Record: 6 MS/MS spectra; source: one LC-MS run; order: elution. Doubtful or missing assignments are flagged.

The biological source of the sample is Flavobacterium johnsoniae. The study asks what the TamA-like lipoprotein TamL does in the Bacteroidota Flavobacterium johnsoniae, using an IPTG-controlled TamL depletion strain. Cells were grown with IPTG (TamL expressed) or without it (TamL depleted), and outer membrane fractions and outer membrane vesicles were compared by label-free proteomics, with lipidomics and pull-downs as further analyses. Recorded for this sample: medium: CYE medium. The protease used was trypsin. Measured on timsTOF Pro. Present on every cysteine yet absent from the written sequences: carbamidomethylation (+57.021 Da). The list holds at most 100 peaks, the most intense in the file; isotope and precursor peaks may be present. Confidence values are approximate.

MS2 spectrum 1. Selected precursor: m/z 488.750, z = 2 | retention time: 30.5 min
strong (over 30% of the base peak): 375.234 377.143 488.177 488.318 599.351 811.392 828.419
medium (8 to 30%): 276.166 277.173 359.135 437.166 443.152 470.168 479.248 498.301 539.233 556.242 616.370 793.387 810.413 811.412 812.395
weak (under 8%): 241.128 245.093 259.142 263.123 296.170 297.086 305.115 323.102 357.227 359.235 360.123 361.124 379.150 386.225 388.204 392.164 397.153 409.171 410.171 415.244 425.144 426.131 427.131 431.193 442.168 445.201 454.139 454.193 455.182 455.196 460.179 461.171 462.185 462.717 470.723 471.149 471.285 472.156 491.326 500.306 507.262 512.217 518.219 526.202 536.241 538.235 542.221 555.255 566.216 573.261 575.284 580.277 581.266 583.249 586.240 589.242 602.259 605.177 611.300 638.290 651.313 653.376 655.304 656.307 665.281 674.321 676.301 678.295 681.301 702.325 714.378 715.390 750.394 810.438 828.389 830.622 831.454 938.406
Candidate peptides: not identified

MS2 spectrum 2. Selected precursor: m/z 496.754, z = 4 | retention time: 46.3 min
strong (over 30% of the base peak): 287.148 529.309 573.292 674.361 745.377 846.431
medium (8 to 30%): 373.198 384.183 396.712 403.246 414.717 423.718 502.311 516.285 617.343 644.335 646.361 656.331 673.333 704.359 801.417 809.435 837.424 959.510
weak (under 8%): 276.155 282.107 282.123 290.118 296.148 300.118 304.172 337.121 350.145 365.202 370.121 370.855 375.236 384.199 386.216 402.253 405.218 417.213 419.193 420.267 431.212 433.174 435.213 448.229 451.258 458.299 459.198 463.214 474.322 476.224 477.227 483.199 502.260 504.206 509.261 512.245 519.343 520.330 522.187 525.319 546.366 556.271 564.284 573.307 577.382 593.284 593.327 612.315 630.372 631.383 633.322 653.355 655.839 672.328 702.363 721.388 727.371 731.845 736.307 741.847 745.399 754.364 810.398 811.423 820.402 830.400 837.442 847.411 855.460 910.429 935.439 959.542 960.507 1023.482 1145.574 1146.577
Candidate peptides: no peptide assigned

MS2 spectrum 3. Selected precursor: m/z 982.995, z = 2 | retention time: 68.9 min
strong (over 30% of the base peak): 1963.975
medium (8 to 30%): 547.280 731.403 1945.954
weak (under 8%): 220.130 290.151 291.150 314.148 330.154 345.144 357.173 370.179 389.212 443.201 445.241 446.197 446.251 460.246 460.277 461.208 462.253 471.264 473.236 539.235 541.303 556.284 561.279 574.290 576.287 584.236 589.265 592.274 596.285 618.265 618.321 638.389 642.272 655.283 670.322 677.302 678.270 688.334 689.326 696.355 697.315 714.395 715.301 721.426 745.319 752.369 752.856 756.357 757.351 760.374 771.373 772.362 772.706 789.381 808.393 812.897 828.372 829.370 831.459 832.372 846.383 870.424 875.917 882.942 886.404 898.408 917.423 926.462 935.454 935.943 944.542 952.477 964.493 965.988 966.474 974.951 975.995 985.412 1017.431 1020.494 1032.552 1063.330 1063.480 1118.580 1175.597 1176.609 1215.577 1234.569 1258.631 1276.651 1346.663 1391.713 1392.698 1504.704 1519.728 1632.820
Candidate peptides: {"LSMLENTGSSNVLASAVDR via the M+1 peak": 0.90}
Peak assignments: 1963.975 precursor | 731.403 y7 | 547.280 y5 | 618.321 y6 | 789.381 b7 | 772.362 b7-NH3 | 1276.651 y13 | 1118.580 y11 | 461.208 internal-SMLE | 574.290 b5 | 389.212 y3 | 1632.820 y16 | 1176.609 y12 M+1 | 1175.597 y12 | 1504.704 b15 | 1215.577 b12-H2O | 1519.728 y15 | 314.148 b3-H2O | 556.284 b5-H2O | 1346.663 b13 | 688.334 b6 | 460.246 y4 | 760.374 y15^2 | 290.151 y2 | 445.241 b4 | 808.393 y16-NH3^2 | 917.423 y18-NH3^2 | 1258.631 y13-H2O | 670.322 b6-H2O | 771.373 b7-H2O

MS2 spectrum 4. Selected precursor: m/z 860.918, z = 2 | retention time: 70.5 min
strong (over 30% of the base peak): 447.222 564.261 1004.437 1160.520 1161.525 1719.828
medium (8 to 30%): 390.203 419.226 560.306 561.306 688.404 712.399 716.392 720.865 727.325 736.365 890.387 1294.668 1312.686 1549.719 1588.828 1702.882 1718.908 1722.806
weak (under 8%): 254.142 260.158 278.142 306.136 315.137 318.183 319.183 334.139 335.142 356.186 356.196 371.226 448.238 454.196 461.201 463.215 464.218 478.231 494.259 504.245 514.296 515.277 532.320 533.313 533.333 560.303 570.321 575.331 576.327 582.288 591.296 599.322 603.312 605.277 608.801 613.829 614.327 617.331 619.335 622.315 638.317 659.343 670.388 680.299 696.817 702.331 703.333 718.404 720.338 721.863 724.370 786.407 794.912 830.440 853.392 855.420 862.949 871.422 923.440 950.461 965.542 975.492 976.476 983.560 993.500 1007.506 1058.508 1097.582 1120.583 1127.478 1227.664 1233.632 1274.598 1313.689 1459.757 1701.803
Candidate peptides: unknown
Some peaks fit a peptide that may have been co-isolated: IGFELGVNYYTSNDK (2+, m/z 860.41): 318.183 b3 | 447.222 b4 | 463.215 y4 | 560.306 b5 | 564.261 y5 | 617.331 b6 | 716.392 b7 | 727.325 y6 | 830.440 b8 | 890.387 y7 | 993.500 b9 | 1004.437 y8 | 1160.520 y10 | 1549.719 y13

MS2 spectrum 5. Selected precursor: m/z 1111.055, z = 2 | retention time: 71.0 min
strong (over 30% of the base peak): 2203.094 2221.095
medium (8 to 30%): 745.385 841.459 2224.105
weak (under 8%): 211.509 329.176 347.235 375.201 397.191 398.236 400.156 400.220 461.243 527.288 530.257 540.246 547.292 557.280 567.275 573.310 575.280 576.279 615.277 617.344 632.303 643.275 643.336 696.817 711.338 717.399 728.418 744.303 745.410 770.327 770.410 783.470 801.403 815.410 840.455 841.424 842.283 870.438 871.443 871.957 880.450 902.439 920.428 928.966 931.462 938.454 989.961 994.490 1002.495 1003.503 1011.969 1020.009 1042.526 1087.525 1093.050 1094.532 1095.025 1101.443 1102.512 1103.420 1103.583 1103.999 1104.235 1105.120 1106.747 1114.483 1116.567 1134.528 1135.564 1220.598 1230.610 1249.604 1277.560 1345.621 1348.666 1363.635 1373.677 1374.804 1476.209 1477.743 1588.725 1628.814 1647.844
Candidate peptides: unassigned

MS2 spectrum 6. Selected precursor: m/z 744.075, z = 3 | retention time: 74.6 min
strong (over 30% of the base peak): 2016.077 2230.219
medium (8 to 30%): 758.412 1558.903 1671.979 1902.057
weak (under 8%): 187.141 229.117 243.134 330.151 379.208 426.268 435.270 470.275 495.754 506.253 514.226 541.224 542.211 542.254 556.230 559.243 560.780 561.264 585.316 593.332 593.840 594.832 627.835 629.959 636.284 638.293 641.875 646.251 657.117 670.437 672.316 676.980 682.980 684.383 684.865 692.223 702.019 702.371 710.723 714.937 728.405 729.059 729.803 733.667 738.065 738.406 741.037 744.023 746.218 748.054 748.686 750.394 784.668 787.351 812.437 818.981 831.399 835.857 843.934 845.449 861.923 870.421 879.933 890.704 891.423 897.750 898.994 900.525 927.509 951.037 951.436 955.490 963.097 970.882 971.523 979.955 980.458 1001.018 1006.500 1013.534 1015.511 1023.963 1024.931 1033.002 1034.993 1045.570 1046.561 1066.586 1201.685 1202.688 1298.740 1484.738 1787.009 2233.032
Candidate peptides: no peptide assigned